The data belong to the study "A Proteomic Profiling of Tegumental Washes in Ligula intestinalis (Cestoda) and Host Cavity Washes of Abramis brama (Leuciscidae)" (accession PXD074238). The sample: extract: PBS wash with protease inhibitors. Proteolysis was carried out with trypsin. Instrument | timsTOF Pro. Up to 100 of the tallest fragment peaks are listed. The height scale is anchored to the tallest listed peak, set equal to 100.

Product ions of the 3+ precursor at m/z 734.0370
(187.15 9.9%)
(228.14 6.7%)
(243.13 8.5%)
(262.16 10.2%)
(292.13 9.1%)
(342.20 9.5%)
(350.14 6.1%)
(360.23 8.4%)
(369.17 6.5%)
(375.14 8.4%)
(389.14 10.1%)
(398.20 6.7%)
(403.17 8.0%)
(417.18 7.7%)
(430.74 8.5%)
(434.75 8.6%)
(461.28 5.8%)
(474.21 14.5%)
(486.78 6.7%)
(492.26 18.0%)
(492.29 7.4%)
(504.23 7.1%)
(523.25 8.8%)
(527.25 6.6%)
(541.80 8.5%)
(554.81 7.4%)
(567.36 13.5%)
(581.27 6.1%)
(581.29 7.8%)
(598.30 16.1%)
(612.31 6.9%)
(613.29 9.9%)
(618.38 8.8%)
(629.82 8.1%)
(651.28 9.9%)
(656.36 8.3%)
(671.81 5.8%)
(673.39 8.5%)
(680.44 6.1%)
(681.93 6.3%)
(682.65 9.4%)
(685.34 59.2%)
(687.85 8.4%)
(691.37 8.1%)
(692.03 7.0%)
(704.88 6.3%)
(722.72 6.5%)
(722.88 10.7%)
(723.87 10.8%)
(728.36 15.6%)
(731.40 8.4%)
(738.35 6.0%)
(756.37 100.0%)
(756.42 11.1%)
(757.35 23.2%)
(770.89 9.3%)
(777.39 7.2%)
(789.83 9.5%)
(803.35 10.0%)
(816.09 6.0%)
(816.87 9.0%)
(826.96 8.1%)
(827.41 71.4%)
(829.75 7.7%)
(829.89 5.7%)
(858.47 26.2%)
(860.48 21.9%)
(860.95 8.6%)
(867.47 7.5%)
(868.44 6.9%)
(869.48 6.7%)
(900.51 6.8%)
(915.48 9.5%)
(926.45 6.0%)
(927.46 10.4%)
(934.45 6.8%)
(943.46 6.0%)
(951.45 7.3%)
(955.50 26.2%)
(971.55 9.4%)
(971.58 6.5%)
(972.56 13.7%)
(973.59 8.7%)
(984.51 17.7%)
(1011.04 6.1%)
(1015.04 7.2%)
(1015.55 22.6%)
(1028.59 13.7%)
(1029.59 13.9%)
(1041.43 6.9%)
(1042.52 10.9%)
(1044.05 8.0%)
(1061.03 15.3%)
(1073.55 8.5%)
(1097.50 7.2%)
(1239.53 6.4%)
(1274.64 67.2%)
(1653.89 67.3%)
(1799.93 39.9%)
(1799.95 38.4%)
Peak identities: 292.13 b3, 417.18 internal-IGMD, 581.27 y4-17, 671.81 y12^2+, 722.88 b14^2+, 728.36 y13^2+, 738.35 y6-18, 756.37 y6, 827.41 y7, 858.47 b8, 926.45 y8, 971.55 b9, 1028.59 b10, 1029.59 b10 iso1, 1274.64 b12
Best match: AGYPDKIIIGMDVAASEFFK(+27.99) - 0.30; else none of these - 0.70
Observed mass: 2199.089 Da